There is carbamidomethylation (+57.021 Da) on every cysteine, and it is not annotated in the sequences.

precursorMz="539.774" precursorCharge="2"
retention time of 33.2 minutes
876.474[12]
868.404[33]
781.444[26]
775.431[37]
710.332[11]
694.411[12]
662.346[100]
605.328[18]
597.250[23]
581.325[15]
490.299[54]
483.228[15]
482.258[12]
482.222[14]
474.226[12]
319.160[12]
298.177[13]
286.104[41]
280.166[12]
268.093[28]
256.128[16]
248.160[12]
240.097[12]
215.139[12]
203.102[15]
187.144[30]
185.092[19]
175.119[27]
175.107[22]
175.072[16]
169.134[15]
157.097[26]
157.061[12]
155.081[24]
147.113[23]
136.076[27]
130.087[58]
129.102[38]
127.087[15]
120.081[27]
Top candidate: DSTLGDLTTR, 99%
Calculated mass: 1077.5302 Da
Protein: Dihydropteridine reductase (PHATR_21181, B5Y453)
Taxon: Phaeodactylum tricornutum
Observed mass: 1077.533 Da
Specificity: one end was not made by the enzyme
Residues whose order the peaks leave open: L7-T9
Identified fragments:
- 175.072: a(2)
- 175.119: y(1)
- 286.104: b(3)-18
- 474.226: b(5)
- 482.258: y(9)^2
- 490.299: y(4)
- 605.328: y(5)
- 662.346: y(6)
- 775.431: y(7)
- 876.474: y(8)

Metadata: Sample from Phaeodactylum tricornutum. Sample details: strain: Pt1 CCMP2561; material: cells; time: 7 days. The protease used was trypsin. Recorded with HCD fragmentation (instrument: Q Exactive HF).